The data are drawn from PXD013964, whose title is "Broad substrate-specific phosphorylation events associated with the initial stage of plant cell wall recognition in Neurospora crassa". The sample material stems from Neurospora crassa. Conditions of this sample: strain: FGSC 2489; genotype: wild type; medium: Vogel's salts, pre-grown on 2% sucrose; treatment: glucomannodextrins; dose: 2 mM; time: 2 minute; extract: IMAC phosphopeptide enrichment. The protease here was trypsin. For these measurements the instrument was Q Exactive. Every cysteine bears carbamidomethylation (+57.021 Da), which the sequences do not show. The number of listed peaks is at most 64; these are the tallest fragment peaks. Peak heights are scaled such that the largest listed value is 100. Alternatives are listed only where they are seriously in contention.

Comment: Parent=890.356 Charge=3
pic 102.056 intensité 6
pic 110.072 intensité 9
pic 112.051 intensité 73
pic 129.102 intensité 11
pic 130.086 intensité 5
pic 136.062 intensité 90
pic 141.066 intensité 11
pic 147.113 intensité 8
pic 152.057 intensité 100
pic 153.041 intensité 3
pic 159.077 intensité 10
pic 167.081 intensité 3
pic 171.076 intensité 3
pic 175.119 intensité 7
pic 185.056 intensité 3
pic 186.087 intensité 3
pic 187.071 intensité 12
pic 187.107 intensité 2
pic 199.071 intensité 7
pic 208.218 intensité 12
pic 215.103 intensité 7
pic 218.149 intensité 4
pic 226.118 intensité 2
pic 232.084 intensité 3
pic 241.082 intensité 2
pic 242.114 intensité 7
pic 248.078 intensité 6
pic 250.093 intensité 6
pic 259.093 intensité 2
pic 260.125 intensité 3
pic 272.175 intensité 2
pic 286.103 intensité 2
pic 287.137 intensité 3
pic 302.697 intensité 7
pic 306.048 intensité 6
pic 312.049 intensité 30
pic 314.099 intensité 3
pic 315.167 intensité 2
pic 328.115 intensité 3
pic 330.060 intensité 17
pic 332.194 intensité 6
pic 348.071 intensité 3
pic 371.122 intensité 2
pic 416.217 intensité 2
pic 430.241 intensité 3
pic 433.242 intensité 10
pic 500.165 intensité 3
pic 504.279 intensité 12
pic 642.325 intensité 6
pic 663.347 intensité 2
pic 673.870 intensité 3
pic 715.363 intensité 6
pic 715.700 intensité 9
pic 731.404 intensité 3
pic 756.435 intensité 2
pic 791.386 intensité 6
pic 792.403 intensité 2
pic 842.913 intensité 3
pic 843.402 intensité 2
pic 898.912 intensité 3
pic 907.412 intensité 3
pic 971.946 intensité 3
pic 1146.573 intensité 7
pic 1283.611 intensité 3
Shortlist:
1) ADDS[Phospho]EEEENASEHGTEQNIATNAK, 95%
Modifications: phosphorylation on S4
Molecular formula: C101H158N31O52P
Calculated monoisotopic mass: 2668.0410 Da
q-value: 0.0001
Source protein: Interferon-induced GTP-binding protein Mx2 (NCU05693, Q7SBP5)
Taxon: Neurospora crassa
Measured neutral mass: 2668.046 Da
Ion assignments: immonium E (102.056), immonium H (110.072), y1-H2O (129.102), y1-NH3 (130.086), y1 (147.113), a2 (159.077), b2 (187.071), y2 (218.149), y3-NH3 (315.167), y3 (332.194), b4-H3PO4 (371.122), y4-NH3 (416.217), y8++ (430.241), y4 (433.242), b5-H3PO4 (500.165), y5 (504.279), y12++ (642.325), y7 (731.404), y16++ (842.913), y17-NH3++ (898.912), y17++ (907.412), y18++ (971.946), y11 (1146.573), y12 (1283.611)